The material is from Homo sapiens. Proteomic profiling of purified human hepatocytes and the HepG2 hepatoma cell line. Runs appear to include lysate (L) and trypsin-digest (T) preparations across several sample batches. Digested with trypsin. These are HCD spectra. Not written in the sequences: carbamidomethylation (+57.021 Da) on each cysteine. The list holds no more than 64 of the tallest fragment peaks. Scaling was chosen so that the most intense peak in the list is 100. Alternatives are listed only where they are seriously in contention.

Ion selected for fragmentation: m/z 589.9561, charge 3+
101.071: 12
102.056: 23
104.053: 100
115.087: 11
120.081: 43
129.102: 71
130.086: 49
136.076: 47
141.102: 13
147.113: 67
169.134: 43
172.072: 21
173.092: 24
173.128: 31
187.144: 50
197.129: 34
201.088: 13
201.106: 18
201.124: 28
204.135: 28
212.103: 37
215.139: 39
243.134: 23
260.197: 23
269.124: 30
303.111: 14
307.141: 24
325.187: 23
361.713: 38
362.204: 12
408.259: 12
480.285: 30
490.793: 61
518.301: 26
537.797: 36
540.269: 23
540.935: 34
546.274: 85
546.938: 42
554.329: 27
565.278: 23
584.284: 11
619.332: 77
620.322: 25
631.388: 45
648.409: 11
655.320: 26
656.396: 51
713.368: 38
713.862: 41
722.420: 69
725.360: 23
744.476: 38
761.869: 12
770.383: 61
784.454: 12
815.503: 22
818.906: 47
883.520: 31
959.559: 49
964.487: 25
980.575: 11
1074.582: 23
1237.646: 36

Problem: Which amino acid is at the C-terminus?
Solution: That is lysine (K).

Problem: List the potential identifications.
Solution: MPNGMYDGSALIRASGK
Est. probability: 0.99

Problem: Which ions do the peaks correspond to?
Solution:
y1 147.11
y2 204.14
y4 362.20
y5 518.30
y6 631.39
y7 744.48
y8 815.50
y8++ 408.26
y10 959.56
y10++ 480.29
y11 1074.58
y11++ 537.80
y12 1237.65
y12++ 619.33
y14++ 713.37
y15++ 770.38
y16++ 818.91
y16+++ 546.27
y1-H2O 129.10
y1-NH3 130.09
y4-NH3++ 173.09
y15-NH3++ 761.87
a2 201.11
p-NH3+++ 584.28
internal-NG 172.07
internal-PN 212.10
internal-PNG 269.12
internal-NGM 303.11
imm. M 104.05
imm. Y 136.08